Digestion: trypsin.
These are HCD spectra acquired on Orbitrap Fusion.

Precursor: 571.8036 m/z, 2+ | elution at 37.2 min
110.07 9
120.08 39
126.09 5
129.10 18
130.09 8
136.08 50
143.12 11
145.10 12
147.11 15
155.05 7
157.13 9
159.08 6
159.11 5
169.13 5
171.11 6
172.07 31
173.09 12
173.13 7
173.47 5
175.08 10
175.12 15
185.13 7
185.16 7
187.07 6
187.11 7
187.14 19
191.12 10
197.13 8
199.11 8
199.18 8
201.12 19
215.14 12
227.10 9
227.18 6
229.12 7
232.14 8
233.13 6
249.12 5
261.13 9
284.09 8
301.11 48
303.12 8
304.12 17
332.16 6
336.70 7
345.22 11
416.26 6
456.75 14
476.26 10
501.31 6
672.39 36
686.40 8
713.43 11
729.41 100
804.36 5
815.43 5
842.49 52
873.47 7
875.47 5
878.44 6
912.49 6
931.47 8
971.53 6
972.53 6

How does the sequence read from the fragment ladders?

The 2+ precursor at m/z 571.8036 corresponds to a neutral mass of 1141.593 Da.

y ladder as read from the C-terminus, with water plus a proton (19.018) as the base:
y1 175.12: +156.10 = R
y2 232.14: +57.02 = G
y3 345.22: +113.08 = L/I
y4 476.26: +131.04 = M
y6 672.39: +196.13 = perhaps P + V (order unknown)
y7 729.41: +57.02 = G
y8 842.49: +113.08 = L/I
y9 971.53: +129.04 = E
Interval from the last y ion to the full peptide (MH+): 171.07 = perhaps G + N (order unknown)

b fragments, read from the N-terminus, starting with one proton (1.007):
b2 172.07: +171.06 = perhaps G + N (order unknown)
b3 301.11: +129.04 = E

What the steps support is [171.06 Da]ELG[196.13 Da]MLGR; they leave the rest open. L stands for leucine or isoleucine, which have the same mass.

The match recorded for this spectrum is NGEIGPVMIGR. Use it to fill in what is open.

The gap of 171.06 is NG, calculated 171.064.
The gap of 196.13 is PV, calculated 196.121.
The whole peptide comes to 1141.591 Da, against 1141.593 measured.

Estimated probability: 95%
Peak annotations:
175.12 y1+
232.14 y2+
345.22 y3+
476.26 y4+
672.39 y6+
336.70 y6++
729.41 y7+
842.49 y8+
971.53 y9+
172.07 b2+
301.11 b3+
155.05 b2-NH3+
284.09 b3-NH3+
143.12 internal-IG-CO
159.08 internal-GE-CO
169.13 internal-PV-CO
171.11 internal-IG
187.07 internal-GE
197.13 internal-PV
972.53 y9+ M+1